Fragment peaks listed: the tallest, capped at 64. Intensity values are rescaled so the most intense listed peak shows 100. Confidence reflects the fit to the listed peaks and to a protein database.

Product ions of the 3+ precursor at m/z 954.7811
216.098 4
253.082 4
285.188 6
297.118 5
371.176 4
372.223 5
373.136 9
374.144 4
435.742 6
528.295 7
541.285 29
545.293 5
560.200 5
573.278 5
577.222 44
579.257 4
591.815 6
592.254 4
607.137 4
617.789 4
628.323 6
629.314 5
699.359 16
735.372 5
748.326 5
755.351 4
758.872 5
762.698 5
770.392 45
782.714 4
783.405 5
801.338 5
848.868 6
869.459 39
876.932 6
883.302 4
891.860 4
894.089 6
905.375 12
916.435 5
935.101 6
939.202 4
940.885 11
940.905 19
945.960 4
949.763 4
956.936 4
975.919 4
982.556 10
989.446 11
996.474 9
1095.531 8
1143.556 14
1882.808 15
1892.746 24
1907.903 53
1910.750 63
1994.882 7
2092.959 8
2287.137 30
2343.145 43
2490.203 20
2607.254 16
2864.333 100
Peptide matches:
* DAADFGPPTGEAHADIDEAIVAASGATHR (prob. 90%)
PTMs: none | Molecular formula: C121H184N36O45 | Monoisotopic mass: 2861.3216 Da | Precursor mass error: -0.1 ppm | Intensity explained: 39% | Protein's organism: Caulobacter vibrioides | Observed mass: 2861.321 Da
Labelled peaks: 541.285 = y(5); 628.323 = y(6); 699.359 = y(7); 770.392 = y(8); 869.459 = y(9); 982.556 = y(10); 591.815 = y(12)²⁺; 1143.556 = y(23)²⁺; 2343.145 = y(24); 2490.203 = y(25); 916.435 = y(28)³⁺; 373.136 = b(4); 577.222 = b(6); 905.375 = b(18)²⁺; 940.905 = b(19)²⁺; 2092.959 = b(21); 216.098 = int(ASG)

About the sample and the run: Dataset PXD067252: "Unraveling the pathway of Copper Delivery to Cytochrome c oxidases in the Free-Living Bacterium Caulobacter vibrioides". Sample: Caulobacter vibrioides NA1000. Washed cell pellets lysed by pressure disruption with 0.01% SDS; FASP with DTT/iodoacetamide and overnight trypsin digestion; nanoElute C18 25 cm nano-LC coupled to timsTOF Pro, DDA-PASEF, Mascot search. Sample details: strain: NA1000; material: whole cells. The digesting enzyme was trypsin. Instrument used: timsTOF Pro.